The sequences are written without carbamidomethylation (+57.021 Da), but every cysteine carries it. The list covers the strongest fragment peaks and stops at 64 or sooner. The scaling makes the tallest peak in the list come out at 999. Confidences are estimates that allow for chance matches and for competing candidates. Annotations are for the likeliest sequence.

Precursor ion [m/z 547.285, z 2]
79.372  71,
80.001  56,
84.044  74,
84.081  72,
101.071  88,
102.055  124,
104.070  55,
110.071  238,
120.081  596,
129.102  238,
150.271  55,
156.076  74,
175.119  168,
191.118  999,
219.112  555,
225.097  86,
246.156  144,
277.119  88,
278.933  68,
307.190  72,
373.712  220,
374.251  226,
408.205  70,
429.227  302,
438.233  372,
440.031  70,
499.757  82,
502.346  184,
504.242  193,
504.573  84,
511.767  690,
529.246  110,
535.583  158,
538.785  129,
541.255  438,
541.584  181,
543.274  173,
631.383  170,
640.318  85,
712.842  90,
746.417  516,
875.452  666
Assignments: 175.119 -> y(1) | 246.156 -> y(2) | 374.251 -> y(3) | 502.346 -> y(4) | 631.383 -> y(5) | 746.417 -> y(6) | 373.712 -> y(6) 2+ | 875.452 -> y(7) | 438.233 -> y(7) 2+ | 511.767 -> y(8) 2+ | 219.112 -> b(2) | 307.190 -> y(5)-H2O 2+ | 429.227 -> y(7)-H2O 2+ | 191.118 -> a(2) | 277.119 -> internal FE | 84.044 -> imm. E-H2O | 84.081 -> imm. K-NH3 | 102.055 -> imm. E | 120.081 -> imm. F
Candidate: AFEDEKKAR - very high, 99%
PTMs: none; Formula: C47H76N14O16; Bonds covered: 8 of 8; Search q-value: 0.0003

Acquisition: The study's record names Homo sapiens and Mus musculus. Proteolytic enzyme: trypsin. The data come from Q Exactive.